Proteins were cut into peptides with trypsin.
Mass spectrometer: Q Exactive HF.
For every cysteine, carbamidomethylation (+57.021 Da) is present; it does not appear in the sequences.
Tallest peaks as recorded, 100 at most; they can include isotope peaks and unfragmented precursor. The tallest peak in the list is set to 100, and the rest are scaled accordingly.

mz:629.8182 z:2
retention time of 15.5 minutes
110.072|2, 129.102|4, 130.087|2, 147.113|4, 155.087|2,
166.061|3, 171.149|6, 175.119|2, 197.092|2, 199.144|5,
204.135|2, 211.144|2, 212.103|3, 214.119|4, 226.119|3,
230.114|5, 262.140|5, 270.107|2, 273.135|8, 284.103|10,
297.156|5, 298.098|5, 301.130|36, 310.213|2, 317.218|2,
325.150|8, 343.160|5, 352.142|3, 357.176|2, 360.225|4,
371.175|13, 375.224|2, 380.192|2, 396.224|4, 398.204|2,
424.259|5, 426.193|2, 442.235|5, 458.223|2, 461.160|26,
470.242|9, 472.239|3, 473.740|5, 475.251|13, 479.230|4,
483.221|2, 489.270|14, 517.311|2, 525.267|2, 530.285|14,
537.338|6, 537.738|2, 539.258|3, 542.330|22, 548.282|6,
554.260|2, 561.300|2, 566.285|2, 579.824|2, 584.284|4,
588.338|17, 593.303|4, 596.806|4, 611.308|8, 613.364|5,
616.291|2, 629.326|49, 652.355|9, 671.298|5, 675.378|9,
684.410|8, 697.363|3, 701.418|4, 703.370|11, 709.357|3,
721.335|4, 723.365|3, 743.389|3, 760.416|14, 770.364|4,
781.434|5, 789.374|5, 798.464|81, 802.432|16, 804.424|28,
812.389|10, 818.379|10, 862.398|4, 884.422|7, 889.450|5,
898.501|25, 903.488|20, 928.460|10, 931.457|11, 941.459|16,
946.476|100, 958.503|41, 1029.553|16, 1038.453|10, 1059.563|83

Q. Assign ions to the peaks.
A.
- y1 +K, 147.113
- y2 +D, 262.140
- y3 +L, 375.224
- y4 +N, 489.270
- y5 +V, 588.338
- y6 +I, 701.418
- y7 +P, 798.464
- y8 +C, 958.503
- y9 2+ +H, 548.282
- b2 +YH, 301.130
- b3 +C, 461.160
- b5 +PI, 671.298
- b6 +V, 770.364
- y1-H2O, 129.102
- y1-NH3, 130.087
- y4-NH3, 472.239
- a2, 273.135
- int PIV, 310.213
- int NLD, 343.160
- int CPI, 371.175
- int CPIV, 470.242
- int PIVNL, 537.338
- immonium H, 110.072

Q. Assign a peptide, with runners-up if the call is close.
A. YHCPIVNLDK - confident

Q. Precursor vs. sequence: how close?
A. theoretical_mz=629.8161; error=+3.4 ppm.

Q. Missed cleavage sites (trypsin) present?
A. No, none.